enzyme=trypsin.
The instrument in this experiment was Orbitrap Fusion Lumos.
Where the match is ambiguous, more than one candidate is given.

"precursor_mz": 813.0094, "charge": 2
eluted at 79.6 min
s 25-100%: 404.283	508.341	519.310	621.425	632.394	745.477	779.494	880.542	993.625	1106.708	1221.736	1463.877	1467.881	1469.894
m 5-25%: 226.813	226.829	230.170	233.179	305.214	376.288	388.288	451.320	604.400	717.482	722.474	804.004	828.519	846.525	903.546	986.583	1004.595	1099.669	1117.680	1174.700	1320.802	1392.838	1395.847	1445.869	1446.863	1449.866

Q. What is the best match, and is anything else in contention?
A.
#1 [TMTpro]-VDIITGTLGK[TMTpro] (confidence 0.99)

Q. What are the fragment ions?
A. 451.32 y1 | 508.34 y2 | 621.43 y3 | 722.47 y4 | 779.49 y5 | 880.54 y6 | 993.63 y7 | 1106.71 y8 | 1221.74 y9 | 404.28 b1 | 519.31 b2 | 632.39 b3 | 745.48 b4 | 846.53 b5 | 903.55 b6 | 1004.60 b7 | 1117.68 b8 | 1174.70 b9 | 828.52 b5-H2O | 986.58 b7-H2O | 1099.67 b8-H2O | 376.29 a1 | 604.40 a3 | 717.48 a4 | 804.00 p-H2O(2+) | 305.21 whole tag

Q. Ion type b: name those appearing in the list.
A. b1, b2, b3, b4, b5, b6, b7, b8 and b9.

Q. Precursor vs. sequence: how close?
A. Theory gives m/z 813.0101; the error is then -0.9 ppm.